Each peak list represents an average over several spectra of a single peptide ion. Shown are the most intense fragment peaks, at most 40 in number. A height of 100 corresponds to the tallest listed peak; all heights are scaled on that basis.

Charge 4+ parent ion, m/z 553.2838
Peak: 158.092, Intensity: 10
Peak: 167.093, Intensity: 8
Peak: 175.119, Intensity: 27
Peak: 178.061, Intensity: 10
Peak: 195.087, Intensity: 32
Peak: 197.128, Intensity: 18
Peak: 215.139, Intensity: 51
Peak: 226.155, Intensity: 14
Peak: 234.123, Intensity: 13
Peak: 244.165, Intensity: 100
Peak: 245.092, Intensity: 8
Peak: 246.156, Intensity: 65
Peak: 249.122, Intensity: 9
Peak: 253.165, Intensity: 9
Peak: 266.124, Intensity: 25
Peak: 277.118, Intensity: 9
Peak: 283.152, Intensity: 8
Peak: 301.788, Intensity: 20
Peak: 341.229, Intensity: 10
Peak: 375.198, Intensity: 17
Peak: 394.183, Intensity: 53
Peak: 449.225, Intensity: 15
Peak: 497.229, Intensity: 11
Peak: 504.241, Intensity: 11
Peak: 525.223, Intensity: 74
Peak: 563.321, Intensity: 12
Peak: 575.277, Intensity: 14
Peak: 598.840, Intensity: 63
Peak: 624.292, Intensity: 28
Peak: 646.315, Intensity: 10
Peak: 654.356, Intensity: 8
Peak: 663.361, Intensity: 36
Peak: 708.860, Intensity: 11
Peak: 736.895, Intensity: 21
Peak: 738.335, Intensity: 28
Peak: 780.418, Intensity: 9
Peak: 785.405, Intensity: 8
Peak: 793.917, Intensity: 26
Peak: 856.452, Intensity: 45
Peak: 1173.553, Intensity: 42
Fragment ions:
175.12  y1
246.16  y2
375.20  y3
504.24  y4
575.28  y5
646.32  y6
856.45  y8
563.32  y10^2
598.84  y11^2
663.36  y12^2
736.90  y13^2
793.92  y14^2
195.09  b2
266.12  b3
394.18  b4
525.22  b5
624.29  b6
738.34  b7
158.09  y1-NH3
654.36  y12-H2O^2
785.41  y14-NH3^2
167.09  a2
497.23  a5
249.12  internal FE-CO
277.12  internal FE
341.23  internal ALR
Candidate: GHAQMVNFEALRPLAAEEAR (secure, 99%)
Mods: none
Elemental formula: C95H152N30O29S
Monoisotopic mass: 2209.1062 Da
Bond coverage: 16 of 19
Source protein: USG-1 protein (usg, P08390)
Residues: 243-262

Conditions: Sample species: Escherichia coli. MS2 fragmentation method: HCD.